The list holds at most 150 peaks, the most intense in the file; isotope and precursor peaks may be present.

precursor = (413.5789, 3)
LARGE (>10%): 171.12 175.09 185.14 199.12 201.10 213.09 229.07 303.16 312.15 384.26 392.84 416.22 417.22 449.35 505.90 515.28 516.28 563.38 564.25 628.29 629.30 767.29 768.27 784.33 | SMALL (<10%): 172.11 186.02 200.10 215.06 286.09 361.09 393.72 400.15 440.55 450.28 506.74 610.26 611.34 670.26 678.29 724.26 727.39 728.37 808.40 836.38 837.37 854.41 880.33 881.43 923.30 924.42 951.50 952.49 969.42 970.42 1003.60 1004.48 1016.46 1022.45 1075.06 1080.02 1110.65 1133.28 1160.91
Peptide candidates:
1. IDIIPNRLER [99%]
Modifications: none | Formula: C54H95N17O16 | Calculated monoisotopic mass: 1237.7143 Da | Matched intensity: 35% | Cleavages seen: 5 of 9 | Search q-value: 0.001 | Observed mass: 1237.715 Da | Order not shown by the fragments: P5-E9
Ion assignments: y(1) (175.09) | a(2) (201.10) | b(2) (229.07) | y(2)-H2O (286.09) | y(6)²⁺ (392.84) | y(3)-NH3 (400.15) | y(7)²⁺ (449.35) | y(8)²⁺ (505.90) | y(9)²⁺ (563.38) | y(5)-NH3 (670.26) | y(6)-NH3 (767.29) | y(6)-NH3 13C (768.27) | y(6) (784.33)

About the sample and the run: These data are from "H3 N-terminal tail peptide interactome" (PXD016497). Source species: Xenopus laevis. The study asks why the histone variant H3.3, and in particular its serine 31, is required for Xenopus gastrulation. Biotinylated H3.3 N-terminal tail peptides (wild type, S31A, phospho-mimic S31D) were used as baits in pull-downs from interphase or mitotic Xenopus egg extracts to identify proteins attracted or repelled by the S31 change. Conditions of this sample: material: egg extract; extract: biotinylated H3.3 N-terminal tail peptide pull-down, streptavidin beads. Proteolysis was carried out with trypsin. Instrument: Orbitrap Fusion (fragmentation by HCD). Expect fragment mass errors of up to 0.5 m/z.